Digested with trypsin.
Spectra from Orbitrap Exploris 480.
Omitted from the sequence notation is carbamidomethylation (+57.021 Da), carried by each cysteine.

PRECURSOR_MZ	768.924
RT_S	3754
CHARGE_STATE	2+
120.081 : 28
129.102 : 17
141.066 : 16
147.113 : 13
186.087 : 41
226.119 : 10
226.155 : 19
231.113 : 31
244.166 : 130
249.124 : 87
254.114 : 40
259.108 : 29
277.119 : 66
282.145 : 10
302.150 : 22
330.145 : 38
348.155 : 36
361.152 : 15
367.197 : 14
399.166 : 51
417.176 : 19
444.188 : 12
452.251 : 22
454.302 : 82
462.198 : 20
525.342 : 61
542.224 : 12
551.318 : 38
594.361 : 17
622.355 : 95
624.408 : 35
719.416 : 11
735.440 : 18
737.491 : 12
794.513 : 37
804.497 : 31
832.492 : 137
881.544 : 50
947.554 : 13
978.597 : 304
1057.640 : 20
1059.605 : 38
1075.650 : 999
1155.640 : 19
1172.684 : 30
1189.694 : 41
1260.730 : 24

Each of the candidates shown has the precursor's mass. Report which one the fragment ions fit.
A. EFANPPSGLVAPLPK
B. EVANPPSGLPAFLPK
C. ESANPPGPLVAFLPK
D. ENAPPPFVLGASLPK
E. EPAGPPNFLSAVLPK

Candidate A: EFANPPSGLVAPLPK. b and y ions that find a matching peak: 15 for A, 2 for B, 2 for C, 2 for D and 2 for E.

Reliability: near certain
Fragment matches: 120.081 = Imm-F | 129.102 = y(1)-H2O+ | 147.113 = y(1)+ | 186.087 = AN internal | 226.155 = y(2)-H2O+ | 244.166 = y(2)+ | 249.124 = a(2)+ | 259.108 = b(2)-H2O+ | 277.119 = b(2)+ | 282.145 = PPS internal | 330.145 = b(3)-H2O+ | 348.155 = b(3)+ | 444.188 = b(4)-H2O+ | 452.251 = PPSGL internal | 454.302 = y(4)+ | 462.198 = b(4)+ | 525.342 = y(5)+ | 542.224 = b(5)-NH3+ | 551.318 = PPSGLV internal | 622.355 = y(13)-NH3++ | 624.408 = y(6)+ | 737.491 = y(7)+ | 794.513 = y(8)+ | 881.544 = y(9)+ | 978.597 = y(10)+ | 1057.640 = y(11)-H2O+ | 1075.650 = y(11)+ | 1189.694 = y(12)+ | 1260.730 = y(13)+